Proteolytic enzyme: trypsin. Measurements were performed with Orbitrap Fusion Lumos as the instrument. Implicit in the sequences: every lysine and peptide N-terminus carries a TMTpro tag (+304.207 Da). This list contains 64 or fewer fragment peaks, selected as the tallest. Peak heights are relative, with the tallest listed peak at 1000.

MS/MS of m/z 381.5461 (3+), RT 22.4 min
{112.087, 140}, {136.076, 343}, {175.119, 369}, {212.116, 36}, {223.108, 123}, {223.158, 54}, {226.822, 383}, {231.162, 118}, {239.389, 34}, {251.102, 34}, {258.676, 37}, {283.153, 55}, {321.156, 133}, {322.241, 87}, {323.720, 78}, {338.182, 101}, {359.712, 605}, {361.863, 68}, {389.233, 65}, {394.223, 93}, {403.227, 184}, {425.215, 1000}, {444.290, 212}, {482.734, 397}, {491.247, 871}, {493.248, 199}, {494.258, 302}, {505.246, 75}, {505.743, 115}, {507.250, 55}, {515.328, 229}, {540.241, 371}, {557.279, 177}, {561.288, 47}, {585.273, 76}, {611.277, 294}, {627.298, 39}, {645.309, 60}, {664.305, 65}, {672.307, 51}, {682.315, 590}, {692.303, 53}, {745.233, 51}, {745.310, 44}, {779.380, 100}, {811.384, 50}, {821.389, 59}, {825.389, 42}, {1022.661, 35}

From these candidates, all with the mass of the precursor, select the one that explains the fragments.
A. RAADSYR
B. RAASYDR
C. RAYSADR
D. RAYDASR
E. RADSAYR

Result: A, RAADSYR.

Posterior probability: 0.99
Annotation: {"112.087": "immonium R-NH3", "136.076": "immonium Y", "175.119": "y1+", "223.108": "SY-CO internal", "231.162": "b1++", "251.102": "SY internal", "321.156": "y2-NH3+", "338.182": "y2+", "359.712": "b4++", "394.223": "b5-H2O++", "403.227": "b5++", "425.215": "y3+", "515.328": "b2-NH3+", "540.241": "y4+", "611.277": "y5+", "664.305": "y6-H2O+", "682.315": "y6+"}